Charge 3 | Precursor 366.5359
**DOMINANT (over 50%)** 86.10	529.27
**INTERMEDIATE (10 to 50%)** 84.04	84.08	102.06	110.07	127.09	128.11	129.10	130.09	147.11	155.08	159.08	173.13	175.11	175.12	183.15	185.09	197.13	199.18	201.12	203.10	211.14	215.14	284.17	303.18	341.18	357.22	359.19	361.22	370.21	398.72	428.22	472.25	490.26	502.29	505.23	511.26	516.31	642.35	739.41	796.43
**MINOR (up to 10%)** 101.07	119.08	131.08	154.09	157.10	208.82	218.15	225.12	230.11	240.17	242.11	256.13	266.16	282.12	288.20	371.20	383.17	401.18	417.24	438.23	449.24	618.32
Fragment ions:
147.11  y(1)
284.17  y(2)
371.20  y(3)
428.22  y(4)
529.27  y(5)
642.35  y(6)
739.41  y(7)
370.21  y(7)^2
796.43  y(8)
398.72  y(8)^2
449.24  y(9)^2
201.12  b(2)
359.19  b(4)
129.10  y(1)-18
130.09  y(1)-17
266.16  y(2)-18
511.26  y(5)-18
341.18  b(4)-18
438.23  b(5)-18
173.13  a(2)
127.09  GP-28 internal
131.08  TG-28 internal
155.08  GP internal
159.08  TG internal
175.11  TT-28 internal
183.15  PI-28 internal
185.09  TT-18 internal
197.13  IT-18 internal
203.10  TT internal
211.14  PI internal
215.14  IT internal
256.13  TGP internal
282.12  GSH internal
383.17  TGSH internal
84.08  Imm-K-17
86.10  Imm-L/I
110.07  Imm-H
Candidate: VTTGPITGSHK (near certain, 99%)
Calculated mass: 1096.5877 Da | Mass error: -1.6 ppm | Explained intensity: 71% | Cleavages seen: 9 of 10 | Neutral mass: 1096.586 Da | Stretches of unproven order: V1-T2

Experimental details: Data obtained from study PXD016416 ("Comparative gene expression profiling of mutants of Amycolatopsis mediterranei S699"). Biological source: Amycolatopsis mediterranei S699. The sample: material: cells. The digest was prepared with trypsin. Acquisition was done on Q Exactive.